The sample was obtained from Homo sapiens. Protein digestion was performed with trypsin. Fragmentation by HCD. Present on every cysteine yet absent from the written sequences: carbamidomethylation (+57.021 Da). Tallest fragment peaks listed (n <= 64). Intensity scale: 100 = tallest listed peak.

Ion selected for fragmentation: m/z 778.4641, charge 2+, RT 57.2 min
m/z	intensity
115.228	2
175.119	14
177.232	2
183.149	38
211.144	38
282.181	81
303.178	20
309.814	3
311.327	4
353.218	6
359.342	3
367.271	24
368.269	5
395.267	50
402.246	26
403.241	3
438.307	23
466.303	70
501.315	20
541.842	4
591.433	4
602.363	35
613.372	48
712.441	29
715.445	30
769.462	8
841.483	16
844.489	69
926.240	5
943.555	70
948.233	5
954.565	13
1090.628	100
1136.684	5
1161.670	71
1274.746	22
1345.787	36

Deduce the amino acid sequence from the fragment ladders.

Taking the precursor at m/z 778.4641 with its charge of 2+, we get a neutral mass of 1554.914 Da.

From a start of water plus a proton (19.018), the y ions read from the C-terminal end:
y1 175.119: +156.101 = R
y2 303.178: +128.059 = Q
y3 402.246: +99.068 = V
y4 501.315: +99.069 = V
y5 602.363: +101.048 = T
y6 715.445: +113.082 = L/I
y7 844.489: +129.044 = E
y8 943.555: +99.066 = V
y9 1090.628: +147.073 = F
y10 1161.670: +71.042 = A
y11 1274.746: +113.076 = L/I
y12 1345.787: +71.041 = A
What remains between the final y ion and the whole peptide (MH+)? 210.13 = a gap consistent with L/I + P

b ions, from the N-terminus, starting at a proton (1.007):
b2 211.144: +210.137 = a gap consistent with L/I + P
b3 282.181: +71.037 = A
b4 395.267: +113.086 = L/I
b5 466.303: +71.036 = A
b6 613.372: +147.069 = F
b7 712.441: +99.069 = V
b8 841.483: +129.042 = E
b9 954.565: +113.082 = L/I

Putting the steps together: <210.137>ALAFVELTVVQR. This is not a full sequence. I and L are not distinguished.

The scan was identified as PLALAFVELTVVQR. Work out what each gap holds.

210.137 = PL (calculated 210.137)
Total: 1554.913 Da calculated, 1554.914 Da from the precursor.

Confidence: firm
Fragment matches: 175.12 = y1 | 183.15 = a2 | 211.14 = b2 | 282.18 = b3 | 303.18 = y2 | 367.27 = a4 | 395.27 = b4 | 402.25 = y3 | 438.31 = a5 | 466.30 = b5 | 501.32 = y4 | 602.36 = y5 | 613.37 = b6 | 712.44 = b7 | 715.45 = y6 | 769.46 = parent-H2O++ | 841.48 = b8 | 844.49 = y7 | 943.56 = y8 | 954.57 = b9 | 1090.63 = y9 | 1161.67 = y10 | 1274.75 = y11 | 1345.79 = y12